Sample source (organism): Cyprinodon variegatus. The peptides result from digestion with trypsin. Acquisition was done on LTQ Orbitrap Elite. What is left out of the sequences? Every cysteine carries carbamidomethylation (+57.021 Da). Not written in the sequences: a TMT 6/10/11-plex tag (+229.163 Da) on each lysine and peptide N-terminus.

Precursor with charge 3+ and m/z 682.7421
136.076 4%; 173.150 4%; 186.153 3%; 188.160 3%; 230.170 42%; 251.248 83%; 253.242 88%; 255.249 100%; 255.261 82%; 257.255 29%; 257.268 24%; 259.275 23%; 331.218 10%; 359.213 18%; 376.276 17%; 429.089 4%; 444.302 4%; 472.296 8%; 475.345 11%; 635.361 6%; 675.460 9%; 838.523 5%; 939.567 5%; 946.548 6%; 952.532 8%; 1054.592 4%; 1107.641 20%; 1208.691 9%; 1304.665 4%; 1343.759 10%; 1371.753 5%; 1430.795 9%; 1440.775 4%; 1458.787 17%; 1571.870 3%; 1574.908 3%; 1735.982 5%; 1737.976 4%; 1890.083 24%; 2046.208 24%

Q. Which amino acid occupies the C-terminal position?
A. Lysine [K].

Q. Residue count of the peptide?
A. The peptide has 11 residues.

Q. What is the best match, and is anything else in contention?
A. EIYKDTYSIVK, probability 99%

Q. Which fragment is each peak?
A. imm Y 136.076; whole tag 230.170; a_1 331.218; b_1 359.213; y_1 376.276; a_2 444.302; b_2 472.296; y_2 475.345; b_3 635.361; y_4 675.460; y_5 838.523; y_6 939.567; y_7 1054.592; b_5 1107.641; b_6 1208.691; a_7 1343.759; b_7 1371.753; a_8 1430.795; b_8-H2O 1440.775; b_8 1458.787; b_9 1571.870; y_9 1574.908; parent 2046.208

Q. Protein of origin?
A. Complement component C9 (A0A3Q2C6D0), residues 212 to 222.